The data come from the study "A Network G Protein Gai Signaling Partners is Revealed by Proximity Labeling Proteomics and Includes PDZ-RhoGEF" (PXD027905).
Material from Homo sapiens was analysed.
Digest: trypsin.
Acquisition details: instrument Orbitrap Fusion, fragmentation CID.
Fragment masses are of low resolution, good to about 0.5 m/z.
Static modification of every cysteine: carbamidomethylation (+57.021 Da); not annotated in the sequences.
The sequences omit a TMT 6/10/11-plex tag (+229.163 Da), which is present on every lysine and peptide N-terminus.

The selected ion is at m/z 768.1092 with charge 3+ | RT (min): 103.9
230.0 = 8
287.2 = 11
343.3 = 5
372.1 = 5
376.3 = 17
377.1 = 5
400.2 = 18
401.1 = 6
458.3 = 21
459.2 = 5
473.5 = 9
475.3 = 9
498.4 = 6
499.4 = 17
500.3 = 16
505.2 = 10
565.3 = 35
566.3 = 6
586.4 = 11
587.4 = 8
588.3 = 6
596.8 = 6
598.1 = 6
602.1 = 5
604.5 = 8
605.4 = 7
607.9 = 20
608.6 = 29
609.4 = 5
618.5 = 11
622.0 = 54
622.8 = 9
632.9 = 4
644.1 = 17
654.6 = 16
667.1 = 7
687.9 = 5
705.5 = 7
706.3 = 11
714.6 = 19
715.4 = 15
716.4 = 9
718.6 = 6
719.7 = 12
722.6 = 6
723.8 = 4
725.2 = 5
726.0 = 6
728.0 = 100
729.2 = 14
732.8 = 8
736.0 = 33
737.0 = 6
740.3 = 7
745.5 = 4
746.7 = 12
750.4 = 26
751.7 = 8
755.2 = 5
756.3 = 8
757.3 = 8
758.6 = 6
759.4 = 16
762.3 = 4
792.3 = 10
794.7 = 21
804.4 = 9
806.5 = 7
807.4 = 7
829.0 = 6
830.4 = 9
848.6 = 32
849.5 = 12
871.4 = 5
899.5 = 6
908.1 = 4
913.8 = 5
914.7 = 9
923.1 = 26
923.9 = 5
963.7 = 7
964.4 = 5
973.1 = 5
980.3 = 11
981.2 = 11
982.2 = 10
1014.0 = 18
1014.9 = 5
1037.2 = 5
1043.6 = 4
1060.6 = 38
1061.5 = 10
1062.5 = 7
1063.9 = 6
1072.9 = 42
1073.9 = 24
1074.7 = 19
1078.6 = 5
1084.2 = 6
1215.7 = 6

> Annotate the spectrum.
376.3 y1 | 618.5 y3 | 848.6 y5 | 1060.6 y7 | 794.7 y10++ | 923.1 y12++ | 343.3 b1 | 458.3 b2 | 586.4 b3 | 565.3 b6++ | 622.0 b7++ | 728.0 b9++ | 792.3 b10++ | 899.5 b12++ | 1043.6 y7-NH3 | 505.2 y2 or y9-H2O+++ | 377.1 y1 13C | 459.2 b2 13C | 849.5 y5 13C | 1061.5 y7 13C

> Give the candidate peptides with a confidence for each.
IDQEGKIPDETLEK - 99%

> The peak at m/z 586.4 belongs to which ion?
m/z 586.4 corresponds to b3, i.e. the first 3 residues (IDQ), charge 1+.

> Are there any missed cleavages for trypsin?
It contains 1, located after K6.

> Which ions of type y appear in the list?
y1, y3, y5, y7, y10 and y12.

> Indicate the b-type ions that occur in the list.
b1, b2, b3, b6, b7, b9, b10 and b12.